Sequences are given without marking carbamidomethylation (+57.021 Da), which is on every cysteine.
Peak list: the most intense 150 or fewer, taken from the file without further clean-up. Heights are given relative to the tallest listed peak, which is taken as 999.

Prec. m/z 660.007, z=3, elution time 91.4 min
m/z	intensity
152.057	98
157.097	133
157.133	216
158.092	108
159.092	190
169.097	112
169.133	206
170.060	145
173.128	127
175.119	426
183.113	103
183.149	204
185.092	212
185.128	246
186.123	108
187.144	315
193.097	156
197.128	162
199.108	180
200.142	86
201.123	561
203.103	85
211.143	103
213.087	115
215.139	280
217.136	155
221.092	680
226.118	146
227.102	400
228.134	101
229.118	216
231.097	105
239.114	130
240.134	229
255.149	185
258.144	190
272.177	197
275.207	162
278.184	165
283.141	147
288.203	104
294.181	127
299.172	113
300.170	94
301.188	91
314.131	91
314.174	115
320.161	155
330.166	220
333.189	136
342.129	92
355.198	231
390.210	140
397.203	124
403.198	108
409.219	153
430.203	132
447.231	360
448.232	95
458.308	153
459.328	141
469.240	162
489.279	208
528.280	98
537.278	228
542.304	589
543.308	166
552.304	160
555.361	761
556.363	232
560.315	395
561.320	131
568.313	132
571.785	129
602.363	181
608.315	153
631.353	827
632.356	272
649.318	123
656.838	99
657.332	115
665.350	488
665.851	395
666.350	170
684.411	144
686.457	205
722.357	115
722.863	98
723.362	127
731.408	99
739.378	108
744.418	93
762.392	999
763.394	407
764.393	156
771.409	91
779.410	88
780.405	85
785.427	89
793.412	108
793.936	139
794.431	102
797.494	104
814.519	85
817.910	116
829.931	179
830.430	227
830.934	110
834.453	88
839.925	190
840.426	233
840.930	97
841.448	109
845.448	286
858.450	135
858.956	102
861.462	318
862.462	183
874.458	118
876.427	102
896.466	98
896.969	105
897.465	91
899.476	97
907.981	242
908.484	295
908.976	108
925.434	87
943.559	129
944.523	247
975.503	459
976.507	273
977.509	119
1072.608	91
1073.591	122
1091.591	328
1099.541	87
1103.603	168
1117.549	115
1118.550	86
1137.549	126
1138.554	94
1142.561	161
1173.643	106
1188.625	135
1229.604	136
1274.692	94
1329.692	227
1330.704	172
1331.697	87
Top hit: YGVTLDPEKNVMALNGTR, 99%
Mods: none
Calculated mass: 1976.9990 Da
Intensity explained: 46%
Source protein: Aminotransferase, classes I and II (SPO3417, Q5LMZ5)
Position in protein: 82-99
Observed mass: 1976.999 Da
Assigned peaks:
y1-NH3: 158.09
y1: 175.12
a2: 193.10
b2: 221.09
internal GVT-H2O: 240.13
internal GVT: 258.14
internal ALN: 299.17
b3: 320.16
internal TLD: 330.17
y3: 333.19
internal DPE: 342.13
internal PEK: 355.20
b4-H2O: 403.20
y4-NH3: 430.20
y4: 447.23
y4 M+1: 448.23
internal PEKN: 469.24
y5-H2O: 542.30
y5-H2O M+1: 543.31
y10(2+): 552.30
y5: 560.32
y5 M+1: 561.32
internal PEKNV: 568.31
y11-NH3(2+): 608.32
y6: 631.35
y6 M+1: 632.36
b6: 649.32
y12-NH3(2+): 656.84
y12(2+): 665.35
y12(2+) M+1: 665.85
y12(2+) M+2: 666.35
y7: 762.39
y7 M+1: 763.39
y7 M+2: 764.39
y14(2+): 779.41
y15(2+): 829.93
y15(2+) M+1: 830.43
y15(2+) M+2: 830.93
y8: 861.46
y8 M+1: 862.46
y17(2+): 907.98
y17(2+) M+1: 908.48
y9: 975.50
y9 M+1: 976.51
y9 M+2: 977.51
b10-H2O: 1099.54
y10: 1103.60
b10: 1117.55
b10 M+1: 1118.55
y12: 1329.69
y12 M+1: 1330.70
y12 M+2: 1331.70

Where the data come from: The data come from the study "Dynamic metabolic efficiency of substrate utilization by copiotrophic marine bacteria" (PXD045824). Species listed for the study: Alteromonas macleodii and Ruegeria pomeroyi DSS-3. Sample conditions: strain: DSS-3; material: cells; medium: glucose + acetate. Protease for the digest: trypsin. MS used: Orbitrap Fusion.